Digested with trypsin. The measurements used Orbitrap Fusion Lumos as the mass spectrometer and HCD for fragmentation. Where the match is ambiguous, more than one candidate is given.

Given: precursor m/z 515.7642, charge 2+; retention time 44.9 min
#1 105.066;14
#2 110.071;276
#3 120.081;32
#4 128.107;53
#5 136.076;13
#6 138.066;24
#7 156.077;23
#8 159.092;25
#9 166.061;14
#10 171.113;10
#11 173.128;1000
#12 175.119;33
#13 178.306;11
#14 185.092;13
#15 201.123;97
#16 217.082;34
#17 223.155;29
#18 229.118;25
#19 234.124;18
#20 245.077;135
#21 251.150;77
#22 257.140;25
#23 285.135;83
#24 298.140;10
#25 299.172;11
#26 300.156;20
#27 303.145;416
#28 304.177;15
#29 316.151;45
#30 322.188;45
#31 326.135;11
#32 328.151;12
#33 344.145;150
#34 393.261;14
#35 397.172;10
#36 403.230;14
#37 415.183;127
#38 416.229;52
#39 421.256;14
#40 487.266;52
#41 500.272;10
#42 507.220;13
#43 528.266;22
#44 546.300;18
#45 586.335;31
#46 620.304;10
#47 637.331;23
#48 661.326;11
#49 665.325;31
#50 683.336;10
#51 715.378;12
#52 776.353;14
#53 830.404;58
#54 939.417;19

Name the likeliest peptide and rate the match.
SIDEVALHF [99%]

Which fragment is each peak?
a2 (173.128); y2 (303.145); imm H (110.071); int(DEV) (344.145); int(DE) (245.077); int(DEVA) (415.183); b2 (201.123); y2-H2O (285.135); int(LH) (251.150); y7 (830.404); y4 (487.266); y3 (416.229); int(ALH) (322.188); b3 (316.151); int(DE-CO) (217.082); imm F (120.081); y5 (586.335); int(LH-CO) (223.155); int(ID) (229.118); int(EVA) (300.156); int(VALH) (421.256); y6 (715.378); int(DEV-H2O) (326.135); b3-H2O (298.140); int(VA) (171.113)

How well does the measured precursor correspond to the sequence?
The theoretical value, m/z 515.7638, yields a relative error of +0.7 ppm.

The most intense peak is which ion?
The peak at m/z 173.128 comes from a2, that is, the first 2 residues (SI), charge 1+, minus CO.

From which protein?
glutathione transferase (O3P69_018200, A0AAW0TIX1), residues 160 to 168.

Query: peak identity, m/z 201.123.
It is b2 at m/z 201.123: the first 2 residues (SI), charge 1+.